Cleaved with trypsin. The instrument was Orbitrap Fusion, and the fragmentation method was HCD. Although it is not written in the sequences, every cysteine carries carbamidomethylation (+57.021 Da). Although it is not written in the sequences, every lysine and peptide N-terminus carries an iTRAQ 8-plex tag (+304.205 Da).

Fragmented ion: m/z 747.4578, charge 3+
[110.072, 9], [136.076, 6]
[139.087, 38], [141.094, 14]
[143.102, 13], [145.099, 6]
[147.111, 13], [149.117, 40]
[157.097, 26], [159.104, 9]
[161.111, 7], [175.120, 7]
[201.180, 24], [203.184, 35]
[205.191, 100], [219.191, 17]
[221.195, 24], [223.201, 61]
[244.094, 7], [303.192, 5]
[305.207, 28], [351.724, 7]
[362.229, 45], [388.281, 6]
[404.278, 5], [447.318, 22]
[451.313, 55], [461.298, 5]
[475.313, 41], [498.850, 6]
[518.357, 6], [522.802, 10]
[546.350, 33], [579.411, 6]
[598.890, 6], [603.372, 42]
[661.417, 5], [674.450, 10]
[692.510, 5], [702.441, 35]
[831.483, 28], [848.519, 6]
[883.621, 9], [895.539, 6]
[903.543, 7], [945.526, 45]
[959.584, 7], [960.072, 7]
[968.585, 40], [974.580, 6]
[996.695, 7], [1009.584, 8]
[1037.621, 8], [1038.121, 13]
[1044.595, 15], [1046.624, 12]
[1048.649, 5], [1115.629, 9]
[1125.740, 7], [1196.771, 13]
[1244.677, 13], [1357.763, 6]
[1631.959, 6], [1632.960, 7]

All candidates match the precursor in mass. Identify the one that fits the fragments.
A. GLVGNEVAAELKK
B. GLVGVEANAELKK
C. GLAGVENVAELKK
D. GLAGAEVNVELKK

Candidate C.

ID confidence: near certain
Peak labels:
mz,ion
362.23,b1
447.32,a2
451.31,y1
475.31,b2
498.85,y3^2+
518.36,a3
546.35,b3
598.89,y5^2+
603.37,b4
674.45,a5
702.44,b5
831.48,b6
883.62,y2
895.54,b12^2+
945.53,b7
996.70,y3
1044.60,b8
1115.63,b9
1125.74,y4
1196.77,y5
1244.68,b10
1357.76,b11